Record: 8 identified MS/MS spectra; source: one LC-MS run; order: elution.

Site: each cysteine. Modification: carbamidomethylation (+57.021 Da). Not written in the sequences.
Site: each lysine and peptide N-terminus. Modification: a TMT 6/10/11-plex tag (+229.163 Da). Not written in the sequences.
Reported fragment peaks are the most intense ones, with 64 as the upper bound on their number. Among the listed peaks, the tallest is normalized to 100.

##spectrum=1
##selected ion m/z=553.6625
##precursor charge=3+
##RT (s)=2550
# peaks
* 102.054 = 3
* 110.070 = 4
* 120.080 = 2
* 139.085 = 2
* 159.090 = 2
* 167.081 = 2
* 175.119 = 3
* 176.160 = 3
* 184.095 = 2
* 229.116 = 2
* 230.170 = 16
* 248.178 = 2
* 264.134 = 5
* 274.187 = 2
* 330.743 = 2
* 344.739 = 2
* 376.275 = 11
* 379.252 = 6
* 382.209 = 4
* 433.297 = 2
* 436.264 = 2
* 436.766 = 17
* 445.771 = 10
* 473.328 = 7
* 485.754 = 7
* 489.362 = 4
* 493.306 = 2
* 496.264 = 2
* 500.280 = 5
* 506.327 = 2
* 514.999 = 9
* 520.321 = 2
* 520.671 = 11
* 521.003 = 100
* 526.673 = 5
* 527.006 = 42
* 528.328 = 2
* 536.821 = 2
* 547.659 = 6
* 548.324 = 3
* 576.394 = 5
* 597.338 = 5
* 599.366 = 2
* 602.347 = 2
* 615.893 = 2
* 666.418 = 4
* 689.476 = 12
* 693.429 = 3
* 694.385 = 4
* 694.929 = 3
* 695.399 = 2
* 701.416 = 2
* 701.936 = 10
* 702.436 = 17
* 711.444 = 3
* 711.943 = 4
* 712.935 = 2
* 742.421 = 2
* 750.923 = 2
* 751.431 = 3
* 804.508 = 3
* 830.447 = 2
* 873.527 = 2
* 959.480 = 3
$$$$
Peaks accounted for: {"376.275": "y1 +K", "489.362": "y2 +L", "576.394": "y3 +S", "689.476": "y4 +L", "804.508": "y5 +D", "344.739": "b2²⁺ +TK", "485.754": "b4²⁺ +S[+79.9663]D", "873.527": "y6-H3PO4", "615.893": "y7-H3PO4²⁺", "379.252": "b3-H3PO4²⁺", "436.766": "b4-H3PO4²⁺", "493.306": "b5-H3PO4²⁺", "536.821": "b6-H3PO4²⁺", "521.003": "parent-H3PO4³⁺", "547.659": "parent-H2O³⁺", "229.116": "internal DL", "230.170": "cleaved tag"}
Assignment: TKS[+79.9663]DLSLK
Estimated confidence: fairly high, 95%
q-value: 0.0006
Observed mass: 1657.966 Da
Order taken from the database: T1-K2

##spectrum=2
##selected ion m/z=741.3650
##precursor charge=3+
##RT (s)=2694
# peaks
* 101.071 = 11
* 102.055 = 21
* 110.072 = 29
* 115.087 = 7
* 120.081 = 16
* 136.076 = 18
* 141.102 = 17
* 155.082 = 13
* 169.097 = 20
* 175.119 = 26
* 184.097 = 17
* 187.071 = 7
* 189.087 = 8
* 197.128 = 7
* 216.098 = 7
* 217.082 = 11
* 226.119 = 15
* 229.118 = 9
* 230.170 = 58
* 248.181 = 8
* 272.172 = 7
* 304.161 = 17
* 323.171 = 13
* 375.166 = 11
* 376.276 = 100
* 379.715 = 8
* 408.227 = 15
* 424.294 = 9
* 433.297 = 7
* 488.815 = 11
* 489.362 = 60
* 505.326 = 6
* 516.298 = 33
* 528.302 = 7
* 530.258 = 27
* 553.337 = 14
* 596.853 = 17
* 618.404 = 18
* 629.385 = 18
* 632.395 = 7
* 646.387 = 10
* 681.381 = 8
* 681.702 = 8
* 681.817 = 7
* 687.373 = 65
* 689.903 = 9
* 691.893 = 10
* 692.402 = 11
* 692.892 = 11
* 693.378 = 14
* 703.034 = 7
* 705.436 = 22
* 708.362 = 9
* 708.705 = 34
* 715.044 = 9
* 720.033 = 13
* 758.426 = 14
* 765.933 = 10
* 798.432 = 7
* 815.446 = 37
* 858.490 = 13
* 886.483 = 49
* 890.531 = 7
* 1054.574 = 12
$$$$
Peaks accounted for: {"175.119": "y1 +R", "304.161": "y2 +E", "530.258": "y4 +PE", "424.294": "b3²⁺ +KFL", "488.815": "b4²⁺ +E", "553.337": "b5²⁺ +E", "596.853": "b6²⁺ +S", "646.387": "b7²⁺ +V", "689.903": "b8²⁺ +S", "708.705": "parent-H3PO4³⁺", "720.033": "parent-CH4SO³⁺", "102.055": "immonium E", "120.081": "immonium F", "230.170": "cleaved tag"}
Assignment: KFLEESVSM[+15.9949]S[+79.9663]PEER
Estimated confidence: fairly high, 95%
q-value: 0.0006
Observed mass: 2221.073 Da
Order taken from the database: K1-L3, M9-S10, P11-E12

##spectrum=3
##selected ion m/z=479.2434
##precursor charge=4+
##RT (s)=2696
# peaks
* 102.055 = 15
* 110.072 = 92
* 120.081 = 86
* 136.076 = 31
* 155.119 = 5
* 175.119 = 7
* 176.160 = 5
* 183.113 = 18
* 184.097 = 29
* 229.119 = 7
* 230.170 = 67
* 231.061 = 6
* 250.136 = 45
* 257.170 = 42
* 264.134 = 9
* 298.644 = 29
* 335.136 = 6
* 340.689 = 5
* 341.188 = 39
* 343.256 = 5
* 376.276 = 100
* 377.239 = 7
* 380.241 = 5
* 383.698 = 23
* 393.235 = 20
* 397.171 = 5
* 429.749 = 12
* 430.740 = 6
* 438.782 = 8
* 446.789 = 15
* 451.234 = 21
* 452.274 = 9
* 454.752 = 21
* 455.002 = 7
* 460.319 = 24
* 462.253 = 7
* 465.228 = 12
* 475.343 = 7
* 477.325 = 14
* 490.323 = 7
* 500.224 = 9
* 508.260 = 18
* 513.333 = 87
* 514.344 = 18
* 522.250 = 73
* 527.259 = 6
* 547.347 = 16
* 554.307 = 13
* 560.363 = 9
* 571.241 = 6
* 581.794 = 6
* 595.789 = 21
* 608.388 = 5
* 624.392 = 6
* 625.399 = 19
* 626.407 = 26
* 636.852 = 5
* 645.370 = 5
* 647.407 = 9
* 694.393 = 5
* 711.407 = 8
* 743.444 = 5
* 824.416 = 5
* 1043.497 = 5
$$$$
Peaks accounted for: {"376.276": "y1 +K", "513.333": "y2 +H", "257.170": "y2²⁺", "626.407": "y3 +I", "554.307": "y7²⁺", "527.259": "b2 +CH", "264.134": "b2²⁺", "571.241": "b7²⁺", "645.370": "y9-H3PO4²⁺", "298.644": "b3-H3PO4²⁺", "383.698": "b5-H3PO4²⁺", "465.228": "b6-H3PO4²⁺", "1043.497": "b7-H3PO4", "522.250": "b7-H3PO4²⁺", "595.789": "b8-H3PO4²⁺", "454.752": "parent-H3PO4⁴⁺", "335.136": "internal GYN", "110.072": "immonium H", "120.081": "immonium F", "136.076": "immonium Y", "230.170": "cleaved tag", "455.002": "parent-H3PO4⁴⁺ 13C"}
Assignment: CHS[+79.9663]LGYNFIHK
Estimated confidence: high, 99%
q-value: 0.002
Observed mass: 1912.944 Da
Order taken from the database: C1-H2, S3-L4, G5-N7

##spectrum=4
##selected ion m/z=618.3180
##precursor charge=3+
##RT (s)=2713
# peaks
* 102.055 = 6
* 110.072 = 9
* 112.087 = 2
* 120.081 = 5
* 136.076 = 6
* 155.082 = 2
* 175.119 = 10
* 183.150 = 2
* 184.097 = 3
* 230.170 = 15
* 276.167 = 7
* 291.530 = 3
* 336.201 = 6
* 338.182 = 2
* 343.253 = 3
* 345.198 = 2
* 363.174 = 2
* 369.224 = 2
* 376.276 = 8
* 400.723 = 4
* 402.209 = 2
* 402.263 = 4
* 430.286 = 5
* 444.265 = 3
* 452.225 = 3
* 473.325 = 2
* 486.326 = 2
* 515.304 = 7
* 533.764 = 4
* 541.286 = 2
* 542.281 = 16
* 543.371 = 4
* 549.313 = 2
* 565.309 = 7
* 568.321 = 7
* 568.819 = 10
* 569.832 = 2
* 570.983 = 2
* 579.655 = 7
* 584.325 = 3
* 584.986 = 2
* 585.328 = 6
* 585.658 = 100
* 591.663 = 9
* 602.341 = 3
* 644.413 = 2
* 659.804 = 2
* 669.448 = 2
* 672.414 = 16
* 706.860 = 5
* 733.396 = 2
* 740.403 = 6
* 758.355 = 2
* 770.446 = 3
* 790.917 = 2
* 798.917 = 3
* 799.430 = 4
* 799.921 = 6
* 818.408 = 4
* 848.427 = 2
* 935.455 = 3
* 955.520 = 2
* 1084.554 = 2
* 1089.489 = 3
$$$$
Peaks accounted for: {"175.119": "y1 +R", "276.167": "y2 +T", "343.253": "b1 +I", "430.286": "b2 +S", "543.371": "b3 +L", "672.414": "b4 +E", "955.520": "b7 +PGE", "402.209": "y4-H3PO4", "336.201": "y6-H3PO4²⁺", "400.723": "y7-H3PO4²⁺", "542.281": "y10-H3PO4²⁺", "706.860": "y13-H3PO4²⁺", "740.403": "b12-H3PO4²⁺", "585.658": "parent-H3PO4³⁺", "155.082": "internal PG", "102.055": "immonium E", "112.087": "immonium R-NH3", "230.170": "cleaved tag"}
Assignment: ISLEPGEELRGS[+79.9663]TR
Estimated confidence: high, 98%
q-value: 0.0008
Observed mass: 1851.932 Da
Order taken from the database: P5-E7, E8-S12

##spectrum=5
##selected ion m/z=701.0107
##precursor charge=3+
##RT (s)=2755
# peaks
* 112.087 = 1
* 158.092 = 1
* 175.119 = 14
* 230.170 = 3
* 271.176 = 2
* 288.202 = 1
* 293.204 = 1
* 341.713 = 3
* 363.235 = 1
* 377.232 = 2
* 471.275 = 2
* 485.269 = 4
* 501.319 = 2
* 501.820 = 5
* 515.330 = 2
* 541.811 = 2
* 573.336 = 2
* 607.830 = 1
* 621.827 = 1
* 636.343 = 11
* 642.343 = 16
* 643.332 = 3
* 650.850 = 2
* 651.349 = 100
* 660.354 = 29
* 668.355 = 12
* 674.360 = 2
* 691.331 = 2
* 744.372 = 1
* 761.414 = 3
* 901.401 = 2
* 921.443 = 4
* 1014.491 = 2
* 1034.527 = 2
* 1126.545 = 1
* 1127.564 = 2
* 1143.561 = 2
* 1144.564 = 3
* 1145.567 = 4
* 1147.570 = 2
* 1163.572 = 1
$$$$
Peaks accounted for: {"175.119": "y1 +R", "573.336": "y5", "761.414": "y7 +TS", "921.443": "y8 +C", "1034.527": "y9 +L", "1163.572": "y10 +E", "158.092": "y1-NH3", "1145.567": "y10-H2O", "341.713": "b4-H3PO4²⁺", "377.232": "b5-H3PO4²⁺", "485.269": "b7-H3PO4²⁺", "541.811": "b8-H3PO4²⁺", "621.827": "b9-H3PO4²⁺", "744.372": "b12-H3PO4²⁺", "668.355": "parent-H3PO4³⁺", "112.087": "immonium R-NH3", "230.170": "cleaved tag"}
Assignment: RQVS[+79.9663]ASELCTSGILDR
Estimated confidence: fairly high, 90%
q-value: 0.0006
Observed mass: 2100.010 Da
Order taken from the database: R1-S6, T10-S11, G12-D15

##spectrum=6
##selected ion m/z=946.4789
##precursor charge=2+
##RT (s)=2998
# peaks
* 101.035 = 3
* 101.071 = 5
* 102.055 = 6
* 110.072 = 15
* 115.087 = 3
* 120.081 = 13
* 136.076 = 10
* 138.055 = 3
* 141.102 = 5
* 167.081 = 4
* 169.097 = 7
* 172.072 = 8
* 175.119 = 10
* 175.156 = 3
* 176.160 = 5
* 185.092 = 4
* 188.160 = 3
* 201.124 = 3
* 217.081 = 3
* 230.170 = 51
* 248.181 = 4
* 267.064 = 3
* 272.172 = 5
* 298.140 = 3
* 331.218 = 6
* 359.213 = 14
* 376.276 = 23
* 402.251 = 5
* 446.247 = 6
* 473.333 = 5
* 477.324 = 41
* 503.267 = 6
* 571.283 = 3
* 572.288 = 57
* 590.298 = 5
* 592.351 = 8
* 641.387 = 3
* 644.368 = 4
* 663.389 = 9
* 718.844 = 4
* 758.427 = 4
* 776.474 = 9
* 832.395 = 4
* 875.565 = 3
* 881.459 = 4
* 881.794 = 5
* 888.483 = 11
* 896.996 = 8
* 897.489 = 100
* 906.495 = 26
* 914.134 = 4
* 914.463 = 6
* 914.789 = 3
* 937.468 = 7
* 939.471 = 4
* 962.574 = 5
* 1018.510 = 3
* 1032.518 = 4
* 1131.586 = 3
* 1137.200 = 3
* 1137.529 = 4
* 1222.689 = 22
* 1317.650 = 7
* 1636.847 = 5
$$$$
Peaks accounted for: {"376.276": "y1 +K", "477.324": "y2 +T", "592.351": "y3 +D", "663.389": "y4 +A", "776.474": "y5 +L", "962.574": "y7 +SV", "1222.689": "y9 +PY", "359.213": "b1 +E", "446.247": "b2 +S", "503.267": "b3 +G", "572.288": "b4-H3PO4", "1018.510": "b8-H3PO4", "1131.586": "b9-H3PO4", "1317.650": "b11-H3PO4", "331.218": "a1", "897.489": "parent-H3PO4²⁺", "937.468": "parent-H2O²⁺", "217.081": "internal DT", "102.055": "immonium E", "136.076": "immonium Y", "230.170": "cleaved tag"}
Assignment: ESGS[+79.9663]PYSVLADTK
Estimated confidence: high, 99%
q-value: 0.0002
Observed mass: 1890.943 Da
Order taken from the database: P5-Y6, S7-V8

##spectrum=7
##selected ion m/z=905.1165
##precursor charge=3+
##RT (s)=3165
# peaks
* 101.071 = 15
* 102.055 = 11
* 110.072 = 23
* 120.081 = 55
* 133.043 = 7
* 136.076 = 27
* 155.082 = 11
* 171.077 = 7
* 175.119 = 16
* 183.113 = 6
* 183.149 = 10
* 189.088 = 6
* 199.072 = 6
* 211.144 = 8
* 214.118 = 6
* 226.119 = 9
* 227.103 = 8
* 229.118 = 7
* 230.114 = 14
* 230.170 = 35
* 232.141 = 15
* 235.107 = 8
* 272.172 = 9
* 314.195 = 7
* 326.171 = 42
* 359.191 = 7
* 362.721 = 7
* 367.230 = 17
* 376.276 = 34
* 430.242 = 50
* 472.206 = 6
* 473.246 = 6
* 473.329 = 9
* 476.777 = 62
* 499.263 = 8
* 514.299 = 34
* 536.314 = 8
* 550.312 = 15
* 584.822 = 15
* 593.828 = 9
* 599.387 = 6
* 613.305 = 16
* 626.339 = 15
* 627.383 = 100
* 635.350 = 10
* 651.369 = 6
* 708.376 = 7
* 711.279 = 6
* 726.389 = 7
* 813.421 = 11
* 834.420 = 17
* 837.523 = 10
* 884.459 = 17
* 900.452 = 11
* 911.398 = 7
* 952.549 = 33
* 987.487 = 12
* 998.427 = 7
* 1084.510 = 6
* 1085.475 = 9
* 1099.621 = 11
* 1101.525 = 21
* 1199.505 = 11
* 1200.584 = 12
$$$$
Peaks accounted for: {"175.119": "y1 +R", "232.141": "y2 +G", "430.242": "y4 +PT", "711.279": "y6 +NS[+79.9663]", "911.398": "y8 +SL", "998.427": "y9 +S", "1199.505": "y11 +NS", "367.230": "b1 +H", "514.299": "b2 +F", "627.383": "b3 +L", "314.195": "b3²⁺", "362.721": "b4²⁺ +P", "837.523": "b5 +L", "952.549": "b6 +D", "476.777": "b6²⁺", "1099.621": "b7 +F", "550.312": "b7²⁺", "593.828": "b8²⁺ +S", "708.376": "b10²⁺ +TQ", "499.263": "y5-H3PO4", "613.305": "y6-H3PO4", "726.389": "y7-H3PO4", "813.421": "y8-H3PO4", "900.452": "y9-H3PO4", "987.487": "y10-H3PO4", "1101.525": "y11-H3PO4", "584.822": "b8-H2O²⁺", "635.350": "b9-H2O²⁺", "599.387": "a3", "171.077": "internal ST-H2O", "183.149": "internal LP-CO", "189.088": "internal ST", "211.144": "internal LP", "214.118": "internal VN", "229.118": "internal LD", "230.114": "internal TQ", "235.107": "internal FS", "326.171": "internal PLD", "101.071": "immonium Q", "110.072": "immonium H", "120.081": "immonium F", "230.170": "cleaved tag"}
Assignment: HFLPLDFSTQVNSSSLNS[+79.9663]PTGR
Estimated confidence: fairly high, 90%
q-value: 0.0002
Observed mass: 2712.328 Da
Order taken from the database: T9-Q10, N12-S13, S15-L16, N17-S18, P19-T20

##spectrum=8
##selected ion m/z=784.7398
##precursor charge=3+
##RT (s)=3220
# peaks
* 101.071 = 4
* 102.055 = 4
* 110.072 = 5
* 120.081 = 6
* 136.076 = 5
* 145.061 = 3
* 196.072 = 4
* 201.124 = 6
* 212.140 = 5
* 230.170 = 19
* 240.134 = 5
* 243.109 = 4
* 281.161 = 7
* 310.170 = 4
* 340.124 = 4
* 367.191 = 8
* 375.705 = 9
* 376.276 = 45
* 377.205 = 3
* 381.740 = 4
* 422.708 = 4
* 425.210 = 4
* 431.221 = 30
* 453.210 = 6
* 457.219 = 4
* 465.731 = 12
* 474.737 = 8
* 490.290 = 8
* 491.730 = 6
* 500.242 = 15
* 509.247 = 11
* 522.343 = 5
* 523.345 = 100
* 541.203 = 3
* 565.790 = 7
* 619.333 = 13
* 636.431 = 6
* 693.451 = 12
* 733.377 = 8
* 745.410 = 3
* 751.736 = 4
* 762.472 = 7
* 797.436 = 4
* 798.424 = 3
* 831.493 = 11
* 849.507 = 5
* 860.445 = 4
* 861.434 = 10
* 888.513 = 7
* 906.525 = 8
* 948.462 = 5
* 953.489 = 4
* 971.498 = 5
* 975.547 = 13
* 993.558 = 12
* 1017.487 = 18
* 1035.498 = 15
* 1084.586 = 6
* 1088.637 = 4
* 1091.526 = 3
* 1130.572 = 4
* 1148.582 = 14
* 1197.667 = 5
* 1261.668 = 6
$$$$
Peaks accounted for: {"376.276": "y1 +K", "523.345": "y2 +F", "636.431": "y3 +I", "693.451": "y4 +G", "860.445": "y5 +S[+79.9663]", "1091.526": "y8 +SGS", "377.205": "b1 +M[+15.9949]", "490.290": "b2 +L", "619.333": "b3 +E", "733.377": "b4 +N", "861.434": "b5 +Q", "948.462": "b6 +S", "1035.498": "b7 +S", "1148.582": "b8 +L", "1261.668": "b9 +L", "762.472": "y5-H3PO4", "381.740": "y5-H3PO4²⁺", "849.507": "y6-H3PO4", "465.731": "y6-NH3²⁺", "906.525": "y7-H3PO4", "993.558": "y8-H3PO4", "797.436": "b5-CH4SO", "971.498": "b7-CH4SO", "1017.487": "b7-H2O", "1084.586": "b8-CH4SO", "1130.572": "b8-H2O", "1197.667": "b9-CH4SO", "145.061": "internal SG", "201.124": "internal SL", "243.109": "internal NQ", "101.071": "immonium Q", "102.055": "immonium E", "120.081": "immonium F", "230.170": "cleaved tag"}
Assignment: M[+15.9949]LENQSSLLSGSS[+79.9663]GIFK
Estimated confidence: fairly high, 95%
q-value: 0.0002
Observed mass: 2351.198 Da
Order taken from the database: S10-S12

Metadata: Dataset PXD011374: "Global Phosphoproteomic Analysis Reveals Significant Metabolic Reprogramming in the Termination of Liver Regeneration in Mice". Organism of origin: Mus musculus. Sample details: material: liver; extract: phosphopeptides (IMAC enrichment). The sample was digested using trypsin. The instrument was Q Exactive Plus, and the fragmentation method was HCD.